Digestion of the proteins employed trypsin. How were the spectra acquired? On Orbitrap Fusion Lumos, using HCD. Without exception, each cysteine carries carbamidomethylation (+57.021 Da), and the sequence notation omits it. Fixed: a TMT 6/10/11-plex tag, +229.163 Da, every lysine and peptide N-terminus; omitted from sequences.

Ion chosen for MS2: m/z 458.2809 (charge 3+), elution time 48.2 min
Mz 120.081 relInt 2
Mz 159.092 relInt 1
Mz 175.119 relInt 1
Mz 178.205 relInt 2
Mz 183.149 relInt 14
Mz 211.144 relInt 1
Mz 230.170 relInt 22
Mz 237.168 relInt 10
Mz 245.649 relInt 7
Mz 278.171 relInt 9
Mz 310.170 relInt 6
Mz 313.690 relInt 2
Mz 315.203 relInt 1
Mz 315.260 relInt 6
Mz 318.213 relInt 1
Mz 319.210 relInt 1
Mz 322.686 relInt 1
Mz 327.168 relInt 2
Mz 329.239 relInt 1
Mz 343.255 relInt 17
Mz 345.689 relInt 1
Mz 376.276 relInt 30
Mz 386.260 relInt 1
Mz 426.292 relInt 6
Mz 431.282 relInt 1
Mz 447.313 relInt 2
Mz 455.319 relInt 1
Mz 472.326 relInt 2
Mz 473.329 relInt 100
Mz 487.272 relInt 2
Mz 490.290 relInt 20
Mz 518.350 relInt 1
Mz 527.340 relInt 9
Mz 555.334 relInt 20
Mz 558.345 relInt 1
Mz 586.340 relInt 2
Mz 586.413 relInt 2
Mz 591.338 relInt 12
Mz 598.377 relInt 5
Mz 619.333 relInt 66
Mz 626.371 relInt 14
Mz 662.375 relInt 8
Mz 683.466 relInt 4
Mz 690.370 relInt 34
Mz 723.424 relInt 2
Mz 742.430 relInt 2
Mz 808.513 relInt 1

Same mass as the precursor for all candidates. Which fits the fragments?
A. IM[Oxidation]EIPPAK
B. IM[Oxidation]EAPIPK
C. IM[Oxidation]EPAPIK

Select B (IM[Oxidation]EAPIPK). Matching the b and y ions to the spectrum gives 5 for A, 9 for B and 5 for C.

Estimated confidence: secure, 99%
Interpreted peaks:
183.149  internal PI-CO
211.144  internal PI
230.170  whole tag
237.168  y2 2+
315.260  a1
343.255  b1
376.276  y1
426.292  b2-CH4SO
455.319  y2-H2O
473.329  y2
490.290  b2
555.334  b3-CH4SO
586.413  y3
591.338  a3
619.333  b3
626.371  b4-CH4SO
662.375  a4
683.466  y4
690.370  b4
723.424  b5-CH4SO